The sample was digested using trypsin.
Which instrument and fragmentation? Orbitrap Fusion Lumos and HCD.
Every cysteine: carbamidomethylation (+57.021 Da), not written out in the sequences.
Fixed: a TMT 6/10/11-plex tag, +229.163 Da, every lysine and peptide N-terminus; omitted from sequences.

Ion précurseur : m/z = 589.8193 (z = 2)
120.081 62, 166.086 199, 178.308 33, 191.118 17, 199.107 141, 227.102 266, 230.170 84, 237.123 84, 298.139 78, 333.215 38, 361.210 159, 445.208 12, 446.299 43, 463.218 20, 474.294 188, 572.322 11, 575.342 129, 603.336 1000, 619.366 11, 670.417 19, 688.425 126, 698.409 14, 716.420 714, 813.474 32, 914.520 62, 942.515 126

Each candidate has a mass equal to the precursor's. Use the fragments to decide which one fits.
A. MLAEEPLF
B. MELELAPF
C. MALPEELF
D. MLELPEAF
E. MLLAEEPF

Chosen: D (MLELPEAF).

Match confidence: 0.99
What each peak is: y1+ at 166.086, y2+ at 237.123, y4+ at 463.218, b1+ at 361.210, b2+ at 474.294, b3+ at 603.336, b4+ at 716.420, b5+ at 813.474, b6+ at 942.515, y4-H2O+ at 445.208, b4-H2O+ at 698.409, a1+ at 333.215, a2+ at 446.299, a3+ at 575.342, a4+ at 688.425, a6+ at 914.520, int. PE-CO at 199.107, int. PE at 227.102, int. PEA at 298.139, imm F at 120.081, cleaved tag at 230.170